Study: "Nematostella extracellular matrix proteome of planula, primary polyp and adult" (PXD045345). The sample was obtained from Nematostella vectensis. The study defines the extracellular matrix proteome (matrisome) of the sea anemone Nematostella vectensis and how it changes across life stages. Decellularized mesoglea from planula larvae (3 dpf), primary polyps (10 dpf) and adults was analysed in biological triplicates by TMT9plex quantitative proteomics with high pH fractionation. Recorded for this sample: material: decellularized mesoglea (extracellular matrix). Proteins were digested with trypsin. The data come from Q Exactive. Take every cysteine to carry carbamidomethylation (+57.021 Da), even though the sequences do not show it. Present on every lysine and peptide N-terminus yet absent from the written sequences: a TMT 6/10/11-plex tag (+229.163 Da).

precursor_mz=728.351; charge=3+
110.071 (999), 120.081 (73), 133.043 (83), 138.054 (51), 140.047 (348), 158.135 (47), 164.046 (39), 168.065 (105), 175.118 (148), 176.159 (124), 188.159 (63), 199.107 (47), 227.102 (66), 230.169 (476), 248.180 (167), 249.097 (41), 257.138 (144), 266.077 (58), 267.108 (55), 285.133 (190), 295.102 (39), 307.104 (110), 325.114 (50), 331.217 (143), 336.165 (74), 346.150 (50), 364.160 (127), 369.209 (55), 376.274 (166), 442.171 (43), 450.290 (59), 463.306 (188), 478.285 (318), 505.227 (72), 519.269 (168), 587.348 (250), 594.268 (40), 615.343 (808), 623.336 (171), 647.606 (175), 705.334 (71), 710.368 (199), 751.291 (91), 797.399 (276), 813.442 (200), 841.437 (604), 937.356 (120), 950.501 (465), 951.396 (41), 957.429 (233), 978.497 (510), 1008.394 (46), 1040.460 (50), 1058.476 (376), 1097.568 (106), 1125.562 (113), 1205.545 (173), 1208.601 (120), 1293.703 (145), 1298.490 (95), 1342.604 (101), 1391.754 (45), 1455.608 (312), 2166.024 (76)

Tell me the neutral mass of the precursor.
Take the m/z, subtract 1.00728, multiply what remains by 3, and you get 2182.031 Da.

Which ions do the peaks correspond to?
y1 376.274; y2 463.306; y3 623.336; y4 710.368; y5 797.399; y6 957.429; y7 1058.476; y8 1205.545; y9 1342.604; b1 331.217; b2 478.285; b3 615.343; b5 841.437; b6 978.497; b7 1125.562; y7-18 1040.460; y8-18^2 594.268; b8-18 1208.601; a2 450.290; a3 587.348; a5 813.442; a6 950.501; a7 1097.568; internal PE-28 199.107; internal PE 227.102; internal EH-18 249.097; internal FH-28 257.138; internal EH 267.108; internal FH 285.133; internal HPE-18 346.150; internal HPE 364.160; Imm-H 110.071; Imm-F 120.081; Imm-C(cam) 133.043; tag ion 230.169

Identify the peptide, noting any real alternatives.
TFHPEHFTCSSCSK
ID confidence: very high, 99%

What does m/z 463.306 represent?
m/z 463.306 is due to y2, that is, the last 2 residues (SK), charge 1+.